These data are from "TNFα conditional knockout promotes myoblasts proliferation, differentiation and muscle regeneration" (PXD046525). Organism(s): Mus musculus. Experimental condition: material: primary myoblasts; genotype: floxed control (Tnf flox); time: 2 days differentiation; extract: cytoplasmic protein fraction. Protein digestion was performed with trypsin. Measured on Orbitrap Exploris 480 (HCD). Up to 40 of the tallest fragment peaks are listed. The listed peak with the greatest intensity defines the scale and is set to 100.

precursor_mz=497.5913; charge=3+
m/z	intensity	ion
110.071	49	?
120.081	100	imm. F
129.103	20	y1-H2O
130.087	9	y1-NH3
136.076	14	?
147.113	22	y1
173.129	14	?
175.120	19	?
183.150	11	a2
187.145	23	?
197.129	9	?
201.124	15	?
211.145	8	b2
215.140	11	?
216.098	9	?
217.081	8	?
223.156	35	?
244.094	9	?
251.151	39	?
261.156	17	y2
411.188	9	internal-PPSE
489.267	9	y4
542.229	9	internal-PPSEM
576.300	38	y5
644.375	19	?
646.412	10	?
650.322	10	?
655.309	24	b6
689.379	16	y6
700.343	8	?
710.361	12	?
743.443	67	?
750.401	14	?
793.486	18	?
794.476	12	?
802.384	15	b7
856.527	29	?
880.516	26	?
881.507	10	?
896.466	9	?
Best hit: IPPSEMFLSEVNK
Conf.: 99%
Modifications: none | Elemental formula: C67H107N15O21S | Calculated monoisotopic mass: 1489.7487 Da | Precursor error: +2.3 ppm | Matched intensity: 38% | Backbone bonds with an ion: 7 of 12 | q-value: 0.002 | Source protein: Cysteine--tRNA ligase, cytoplasmic (Cars1, Q9ER72)